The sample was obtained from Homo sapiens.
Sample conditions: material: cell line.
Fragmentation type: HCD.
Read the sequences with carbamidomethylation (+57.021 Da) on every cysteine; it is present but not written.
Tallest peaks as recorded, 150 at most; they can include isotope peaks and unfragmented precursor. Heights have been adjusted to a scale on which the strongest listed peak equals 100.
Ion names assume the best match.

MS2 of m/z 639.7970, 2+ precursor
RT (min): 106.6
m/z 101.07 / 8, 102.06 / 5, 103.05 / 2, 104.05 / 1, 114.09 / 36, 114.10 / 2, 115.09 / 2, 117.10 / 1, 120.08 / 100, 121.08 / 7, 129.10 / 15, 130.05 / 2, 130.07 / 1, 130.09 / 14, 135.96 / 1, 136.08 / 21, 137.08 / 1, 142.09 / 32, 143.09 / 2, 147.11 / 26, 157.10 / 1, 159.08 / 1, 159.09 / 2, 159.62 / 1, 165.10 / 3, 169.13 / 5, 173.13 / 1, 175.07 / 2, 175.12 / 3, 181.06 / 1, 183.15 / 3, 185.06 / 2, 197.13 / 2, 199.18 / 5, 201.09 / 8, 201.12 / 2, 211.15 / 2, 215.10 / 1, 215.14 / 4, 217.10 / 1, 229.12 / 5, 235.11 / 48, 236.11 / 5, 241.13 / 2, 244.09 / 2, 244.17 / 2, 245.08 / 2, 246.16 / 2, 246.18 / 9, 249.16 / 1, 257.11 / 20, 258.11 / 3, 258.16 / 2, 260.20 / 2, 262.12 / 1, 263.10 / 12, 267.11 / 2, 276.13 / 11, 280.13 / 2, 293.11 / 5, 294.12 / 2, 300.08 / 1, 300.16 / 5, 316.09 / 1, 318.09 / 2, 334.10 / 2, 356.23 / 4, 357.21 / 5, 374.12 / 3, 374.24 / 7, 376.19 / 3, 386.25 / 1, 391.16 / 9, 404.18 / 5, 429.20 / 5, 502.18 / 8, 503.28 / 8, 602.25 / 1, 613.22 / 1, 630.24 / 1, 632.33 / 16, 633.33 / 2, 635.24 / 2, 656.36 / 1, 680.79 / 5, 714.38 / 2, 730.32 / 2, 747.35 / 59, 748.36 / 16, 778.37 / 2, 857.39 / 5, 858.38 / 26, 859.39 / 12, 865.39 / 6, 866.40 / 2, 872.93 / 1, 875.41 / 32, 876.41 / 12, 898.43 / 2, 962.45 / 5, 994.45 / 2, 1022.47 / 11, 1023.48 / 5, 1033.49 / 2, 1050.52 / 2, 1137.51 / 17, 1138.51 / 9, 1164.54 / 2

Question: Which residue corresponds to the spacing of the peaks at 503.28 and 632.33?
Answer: Gap: 129.05 | Match: glutamate (E) | Residue mass: 129.04

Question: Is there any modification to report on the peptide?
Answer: Yes, report acetylation on the N-terminus.

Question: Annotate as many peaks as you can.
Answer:
- y1 +K, 147.11
- y2 +V, 246.18
- y3 +Q, 374.24
- y4 +E, 503.28
- y5 +E, 632.33
- y6 +D, 747.35
- y7 +Q, 875.41
- y8 +F, 1022.47
- y9 +D, 1137.51
- b1 +[+42.0106]-V, 142.09
- b2 +D, 257.11
- b3 +F, 404.18
- y1-H2O, 129.10
- y1-NH3, 130.09
- y3-H2O, 356.23
- y3-NH3, 357.21
- y7-NH3, 858.38
- y7-H2O++, 429.20
- b5-NH3, 630.24
- a1, 114.09
- a2, 229.12
- a3, 376.19
- int(DF-CO), 235.11
- int(QD), 244.09
- int(DE), 245.08
- int(EQ), 258.11
- int(DF), 263.10
- int(FQ), 276.13
- int(DEE), 374.12
- int(DFQ), 391.16
- int(QDEE), 502.18
- imm(Q), 101.07
- imm(E), 102.06
- imm(F), 120.08
- a1 13C, 115.09
- imm(F) 13C, 121.08
- b1 13C, 143.09
- int(DF-CO) 13C, 236.11
- y5 13C, 633.33
- y6 13C, 748.36
- y7-NH3 13C, 859.39
- y7 13C, 876.41
- y8 13C, 1023.48
- y9 13C, 1138.51

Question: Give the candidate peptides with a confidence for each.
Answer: [+42.0106]-VDFQDEEQVK (very high, 99%)

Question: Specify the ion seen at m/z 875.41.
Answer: m/z 875.41, ion y7, the last 7 residues (QDEEQVK), charge 1+.

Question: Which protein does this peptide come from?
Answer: Cytochrome c oxidase assembly factor 7 (COA7, Q96BR5), residues 5 to 14.

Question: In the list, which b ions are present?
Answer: b1, b2 and b3.

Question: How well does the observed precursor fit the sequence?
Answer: We calculate m/z 639.7961, so the error is +1.5 ppm.